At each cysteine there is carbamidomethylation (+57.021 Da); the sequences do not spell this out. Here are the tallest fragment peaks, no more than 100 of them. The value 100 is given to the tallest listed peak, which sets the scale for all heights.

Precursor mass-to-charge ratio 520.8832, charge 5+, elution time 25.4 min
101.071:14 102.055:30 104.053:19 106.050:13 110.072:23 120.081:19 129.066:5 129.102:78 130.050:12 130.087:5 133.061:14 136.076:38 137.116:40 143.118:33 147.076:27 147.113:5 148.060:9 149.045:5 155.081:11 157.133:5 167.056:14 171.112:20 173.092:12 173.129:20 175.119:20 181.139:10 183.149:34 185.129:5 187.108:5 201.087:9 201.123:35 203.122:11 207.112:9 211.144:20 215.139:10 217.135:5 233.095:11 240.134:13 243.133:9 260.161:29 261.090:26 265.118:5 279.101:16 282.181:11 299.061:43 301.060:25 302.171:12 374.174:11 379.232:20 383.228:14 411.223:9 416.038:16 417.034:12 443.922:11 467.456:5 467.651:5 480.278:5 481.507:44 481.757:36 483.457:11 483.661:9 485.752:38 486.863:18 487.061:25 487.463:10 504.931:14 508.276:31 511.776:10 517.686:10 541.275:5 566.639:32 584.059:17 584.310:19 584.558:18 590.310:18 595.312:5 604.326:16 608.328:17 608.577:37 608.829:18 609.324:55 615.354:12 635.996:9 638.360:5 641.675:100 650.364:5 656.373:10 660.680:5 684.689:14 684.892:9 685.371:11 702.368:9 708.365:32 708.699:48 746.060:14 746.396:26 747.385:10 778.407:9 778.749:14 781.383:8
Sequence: VAPPLAEPGAGKGLRSEHREKMNR
Probability: 0.99
Calculated mass: 2599.3765 Da
Precursor mass error: +1.2 ppm
Matched intensity: 37%
Protein: Dihydrolipoyllysine-residue succinyltransferase component of 2-oxoglutarate dehydrogenase complex, mitochondrial (DLST, P36957)
Organism: Homo sapiens
Measured neutral mass: 2599.380 Da
Marked peaks: 102.06: immonium E, 104.05: immonium M, 110.07: immonium H, 143.12: a2, 171.11: b2, 175.12: y1, 282.18: internal-PLA, 379.23: internal-APPL, 411.22: internal-PLAE, 485.75: y7++, 486.86: y22^5, 487.06: y22^5 isotope, 504.93: y12+++, 508.28: internal-PPLAE, 541.28: y8-H2O++, 566.64: y14+++, 590.31: y15+++, 609.32: y16+++, 641.68: y17+++, 684.69: y18+++, 708.37: y19+++, 708.70: y19+++ isotope, 746.06: y20+++, 746.40: y20+++ isotope, 778.41: y21+++

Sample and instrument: The material is from Homo sapiens. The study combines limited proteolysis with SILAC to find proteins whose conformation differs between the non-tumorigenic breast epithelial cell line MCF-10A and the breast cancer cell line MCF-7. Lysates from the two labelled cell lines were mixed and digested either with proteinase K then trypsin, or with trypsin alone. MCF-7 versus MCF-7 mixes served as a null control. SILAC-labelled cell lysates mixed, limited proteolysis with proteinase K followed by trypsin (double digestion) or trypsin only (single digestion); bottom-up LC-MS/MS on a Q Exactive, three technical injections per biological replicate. Sample conditions: material: cell lysate; method: SILAC, Q Exactive; silac pair: MCF-10A vs MCF-7. Peptides were fragmented with HCD.